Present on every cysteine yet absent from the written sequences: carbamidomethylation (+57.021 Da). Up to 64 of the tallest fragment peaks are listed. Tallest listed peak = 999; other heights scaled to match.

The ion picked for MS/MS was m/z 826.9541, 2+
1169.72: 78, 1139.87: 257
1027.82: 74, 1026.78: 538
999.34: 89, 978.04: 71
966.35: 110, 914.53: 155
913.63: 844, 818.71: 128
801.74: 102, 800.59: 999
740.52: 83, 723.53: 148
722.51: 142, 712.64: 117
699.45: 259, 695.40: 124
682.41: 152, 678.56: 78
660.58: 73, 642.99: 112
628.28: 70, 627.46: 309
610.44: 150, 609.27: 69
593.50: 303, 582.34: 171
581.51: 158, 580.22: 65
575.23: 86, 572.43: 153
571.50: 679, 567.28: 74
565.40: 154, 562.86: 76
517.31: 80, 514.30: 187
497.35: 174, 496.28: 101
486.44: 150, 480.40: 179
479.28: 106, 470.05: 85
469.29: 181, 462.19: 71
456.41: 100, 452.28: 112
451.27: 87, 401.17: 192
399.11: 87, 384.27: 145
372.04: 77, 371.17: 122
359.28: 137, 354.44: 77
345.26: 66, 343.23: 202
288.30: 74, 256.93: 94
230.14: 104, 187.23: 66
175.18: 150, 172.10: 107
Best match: GNNDLLILTQPDAIR (near certain)
Chemical formula: C71H121N21O24
Calculated mass: 1651.8893 Da
Intensity explained: 63%
Backbone bonds with an ion: 11 of 14
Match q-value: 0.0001
Measured neutral mass: 1651.894 Da
Peak annotations: {"y7": 800.59, "y8": 913.63, "y5": 571.50, "y9": 1026.78, "b6": 627.46, "y6": 699.45, "y10": 1139.87, "b4": 401.17, "b5": 514.30, "b5-NH3": 497.35, "y8 isotope": 914.53, "y5 isotope": 572.43, "y6-NH3": 682.41, "y1": 175.18, "a5": 486.44, "b6-NH3": 610.44, "b7-NH3": 723.53, "b4-NH3": 384.27, "b7-H2O": 722.51, "y3": 359.28, "b2": 172.10, "y7 isotope": 801.74, "b5-H2O": 496.28, "y4-H2O": 456.41, "b7": 740.52, "y2": 288.30, "y9 isotope": 1027.82, "b6 isotope": 628.28, "b6-H2O": 609.27}

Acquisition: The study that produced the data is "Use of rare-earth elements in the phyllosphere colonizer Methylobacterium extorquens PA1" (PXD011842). The sample was obtained from Methylorubrum extorquens PA1. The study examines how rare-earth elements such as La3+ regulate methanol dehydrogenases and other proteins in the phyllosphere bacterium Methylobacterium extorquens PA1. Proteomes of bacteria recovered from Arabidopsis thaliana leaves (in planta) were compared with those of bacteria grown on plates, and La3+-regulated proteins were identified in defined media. Sample conditions: strain: PA1; material: bacterial cells. Digestion enzyme: trypsin. The mass spectrometer used was Orbitrap Fusion, with HCD as the fragmentation method. Low-resolution MS/MS; allow 0.5 m/z on fragment masses.